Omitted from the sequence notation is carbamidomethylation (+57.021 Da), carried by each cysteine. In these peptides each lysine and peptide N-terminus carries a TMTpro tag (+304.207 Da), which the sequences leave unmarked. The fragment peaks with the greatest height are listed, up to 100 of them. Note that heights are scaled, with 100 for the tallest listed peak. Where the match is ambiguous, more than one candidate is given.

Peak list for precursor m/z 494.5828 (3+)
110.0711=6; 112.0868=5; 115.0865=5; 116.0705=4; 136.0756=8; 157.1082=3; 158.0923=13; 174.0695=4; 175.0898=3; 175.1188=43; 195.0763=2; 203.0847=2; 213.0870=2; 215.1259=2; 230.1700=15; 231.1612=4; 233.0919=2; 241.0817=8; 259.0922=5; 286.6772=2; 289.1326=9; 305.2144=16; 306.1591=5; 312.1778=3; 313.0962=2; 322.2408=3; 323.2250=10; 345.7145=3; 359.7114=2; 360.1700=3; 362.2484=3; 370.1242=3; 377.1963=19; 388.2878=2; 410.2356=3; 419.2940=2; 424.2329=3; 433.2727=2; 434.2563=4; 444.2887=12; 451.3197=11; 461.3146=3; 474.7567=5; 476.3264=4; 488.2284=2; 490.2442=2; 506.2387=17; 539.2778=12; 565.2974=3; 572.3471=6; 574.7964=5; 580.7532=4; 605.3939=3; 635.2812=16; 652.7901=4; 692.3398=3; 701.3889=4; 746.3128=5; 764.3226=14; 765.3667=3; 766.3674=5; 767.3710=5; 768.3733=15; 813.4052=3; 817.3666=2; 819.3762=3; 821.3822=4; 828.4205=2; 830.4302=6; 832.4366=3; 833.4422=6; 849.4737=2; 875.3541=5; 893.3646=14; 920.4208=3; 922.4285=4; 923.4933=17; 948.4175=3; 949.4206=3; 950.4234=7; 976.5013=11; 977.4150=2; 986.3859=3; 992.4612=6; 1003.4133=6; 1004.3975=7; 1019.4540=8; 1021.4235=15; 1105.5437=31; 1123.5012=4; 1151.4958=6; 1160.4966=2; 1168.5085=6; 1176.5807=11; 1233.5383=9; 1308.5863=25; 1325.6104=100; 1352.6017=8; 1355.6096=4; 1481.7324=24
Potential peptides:
* RQEEEEAMR | almost certain, 99%
Formula: C53[13C]7H101N17[15N]2O22S | Monoisotopic mass: 1480.7265 Da | Mass error: +0.1 ppm | Bond coverage: 8 of 8 | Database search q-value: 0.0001 | Source protein: YTH domain-containing family protein 3 (Ythdf3, Q8BYK6)
Interpreted peaks: 112.09 imm R-NH3, 157.11 y1-H2O, 158.09 y1-NH3, 175.12 y1, 231.16 b1^2, 286.68 b2-NH3^2, 289.13 y2-NH3, 305.21 tag ion, 306.16 y2, 359.71 b3^2, 360.17 y3-NH3, 377.20 y3, 424.23 b4^2, 461.31 b1, 488.23 y4-H2O, 506.24 y4, 572.35 b2-NH3, 635.28 y5, 701.39 b3-NH3, 746.31 y6-H2O, 764.32 y6, 830.43 b4-NH3, 875.35 y7-H2O, 893.36 y7, 976.50 b5, 1003.41 y8-H2O, 1004.40 y8-NH3, 1021.42 y8, 1105.54 b6, 1176.58 b7, 1481.73 precursor

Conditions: The sample analysed here came from Mus musculus. Sample conditions: material: chondrocytes; extract: total protein (unenriched); fraction: 04. The digest was prepared with trypsin. The experiment used Orbitrap Fusion Lumos as its mass spectrometer.